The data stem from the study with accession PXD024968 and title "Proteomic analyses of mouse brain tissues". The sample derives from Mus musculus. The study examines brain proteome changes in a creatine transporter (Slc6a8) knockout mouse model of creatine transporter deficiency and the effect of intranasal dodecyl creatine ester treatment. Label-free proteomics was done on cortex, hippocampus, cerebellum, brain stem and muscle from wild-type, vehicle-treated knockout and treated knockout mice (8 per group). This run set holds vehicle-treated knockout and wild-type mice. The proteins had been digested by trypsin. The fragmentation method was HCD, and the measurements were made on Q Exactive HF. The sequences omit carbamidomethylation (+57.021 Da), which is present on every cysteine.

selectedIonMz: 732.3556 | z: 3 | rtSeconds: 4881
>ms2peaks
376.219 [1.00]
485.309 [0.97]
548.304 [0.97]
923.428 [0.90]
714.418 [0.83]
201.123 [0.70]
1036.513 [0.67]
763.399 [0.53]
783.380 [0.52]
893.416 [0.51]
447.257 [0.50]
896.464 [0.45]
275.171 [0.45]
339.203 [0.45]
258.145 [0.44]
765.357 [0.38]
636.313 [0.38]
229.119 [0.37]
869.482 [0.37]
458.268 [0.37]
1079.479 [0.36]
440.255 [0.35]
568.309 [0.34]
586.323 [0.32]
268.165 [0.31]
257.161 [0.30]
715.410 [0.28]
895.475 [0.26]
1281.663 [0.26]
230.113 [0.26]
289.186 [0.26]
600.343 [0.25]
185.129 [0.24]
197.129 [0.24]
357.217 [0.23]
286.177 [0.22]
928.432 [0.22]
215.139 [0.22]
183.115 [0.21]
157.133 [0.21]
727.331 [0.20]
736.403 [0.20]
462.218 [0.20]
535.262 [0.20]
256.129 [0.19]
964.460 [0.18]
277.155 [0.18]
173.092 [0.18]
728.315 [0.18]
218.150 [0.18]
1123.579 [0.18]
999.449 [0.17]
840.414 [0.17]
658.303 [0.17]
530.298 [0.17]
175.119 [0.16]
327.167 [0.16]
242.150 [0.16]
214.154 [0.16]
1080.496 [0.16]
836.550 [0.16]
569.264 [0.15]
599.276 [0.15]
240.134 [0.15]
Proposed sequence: DLQTEASLDSVLCYDPVAAK
Confidence in the match: very likely, 90%
PTMs: only the fixed ones | Formula: C94H151N23O35S | Calculated monoisotopic mass: 2194.0464 Da | Mass error: -0.6 ppm | Bond coverage: 8 of 19 | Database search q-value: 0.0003 | Protein match: Kelch-like protein 41 (Klhl41, A2AUC9) | Protein's organism: Mus musculus | Neutral mass: 2194.045 Da
Interpreted peaks:
- a2+, 201.123
- y2+, 218.150
- b2+, 229.119
- int(VAA), 242.150
- int(PVA), 268.165
- y3+, 289.186
- int(PVAA), 339.203
- y8++, 462.218
- y5+, 485.309
- b6+, 658.303
- b7-H2O+, 727.331
- b7-NH3+, 728.315
- y7+, 763.399
- b8-H2O+, 840.414
- y8+, 923.428
- y9+, 1036.513